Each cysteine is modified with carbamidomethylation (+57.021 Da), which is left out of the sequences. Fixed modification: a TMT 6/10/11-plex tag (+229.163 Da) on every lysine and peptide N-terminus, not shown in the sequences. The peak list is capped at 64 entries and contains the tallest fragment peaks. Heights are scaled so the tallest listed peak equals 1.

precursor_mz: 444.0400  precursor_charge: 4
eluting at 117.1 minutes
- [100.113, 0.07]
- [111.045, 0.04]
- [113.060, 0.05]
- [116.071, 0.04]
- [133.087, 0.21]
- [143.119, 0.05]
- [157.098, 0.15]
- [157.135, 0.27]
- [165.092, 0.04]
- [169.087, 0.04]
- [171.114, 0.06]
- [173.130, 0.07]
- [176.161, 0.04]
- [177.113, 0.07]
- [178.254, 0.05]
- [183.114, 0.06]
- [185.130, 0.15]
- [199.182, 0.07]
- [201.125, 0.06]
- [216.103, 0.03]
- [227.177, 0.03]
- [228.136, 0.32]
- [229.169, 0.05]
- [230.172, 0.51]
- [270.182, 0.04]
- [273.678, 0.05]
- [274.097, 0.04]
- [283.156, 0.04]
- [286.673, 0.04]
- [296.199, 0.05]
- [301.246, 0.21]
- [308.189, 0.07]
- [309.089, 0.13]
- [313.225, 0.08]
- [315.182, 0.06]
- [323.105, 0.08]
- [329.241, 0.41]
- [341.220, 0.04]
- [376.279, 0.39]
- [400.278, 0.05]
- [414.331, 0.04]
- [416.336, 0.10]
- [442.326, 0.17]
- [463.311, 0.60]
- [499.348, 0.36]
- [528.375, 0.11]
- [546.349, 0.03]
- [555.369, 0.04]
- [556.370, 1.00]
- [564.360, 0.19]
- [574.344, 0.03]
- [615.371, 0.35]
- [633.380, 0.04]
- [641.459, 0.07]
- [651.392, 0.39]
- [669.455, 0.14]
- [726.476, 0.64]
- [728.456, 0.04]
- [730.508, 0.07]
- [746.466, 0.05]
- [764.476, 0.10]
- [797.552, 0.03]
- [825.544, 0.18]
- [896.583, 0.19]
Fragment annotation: 376.279 -> y1; 463.311 -> y2; 564.360 -> y3; 651.392 -> y4; 764.476 -> y5; 329.241 -> b1; 442.326 -> b2; 499.348 -> b3; 556.370 -> b4; 669.455 -> b5; 726.476 -> b6; 825.544 -> b7; 896.583 -> b8; 546.349 -> y3-H2O; 273.678 -> y3-H2O 2+; 633.380 -> y4-H2O; 746.466 -> y5-H2O; 301.246 -> a1; 414.331 -> a2; 528.375 -> a4; 641.459 -> a5; 797.552 -> a7; 143.119 -> int(LG-CO); 157.098 -> int(GV); 157.135 -> int(AI-CO); 171.114 -> int(LG); 173.130 -> int(LS-CO); 183.114 -> int(LS-H2O); 185.130 -> int(AI); 199.182 -> int(IL-CO); 201.125 -> int(LS); 227.177 -> int(IL); 228.136 -> int(LGG); 270.182 -> int(LGV); 341.220 -> int(LGGL); 230.172 -> whole tag
Sequence: VLGGLGVAILSTSK
How sure: 99%
Other possibilities: nothing close
Chemical formula: C75[13C]8H147N17[15N]2O22; Mass error: +7.4 ppm; Matched intensity: 79%; Protein match: Small ribosomal subunit protein uS8 (rpsH, B8G1Y0); Position in protein: 97-110; Precursor neutral mass: 1772.131 Da

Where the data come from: This sample is of Desulfitobacterium hafniense DCB-2 origin. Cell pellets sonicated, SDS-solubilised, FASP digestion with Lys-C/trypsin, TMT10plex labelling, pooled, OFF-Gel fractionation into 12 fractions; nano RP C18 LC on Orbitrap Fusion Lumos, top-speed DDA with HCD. Recorded for this sample: strain: DCB-2; material: cells; extract: OFF-Gel peptide fraction; fraction: 12. The sample was digested using trypsin. Mass spectrometer Orbitrap Fusion Lumos, fragmentation HCD.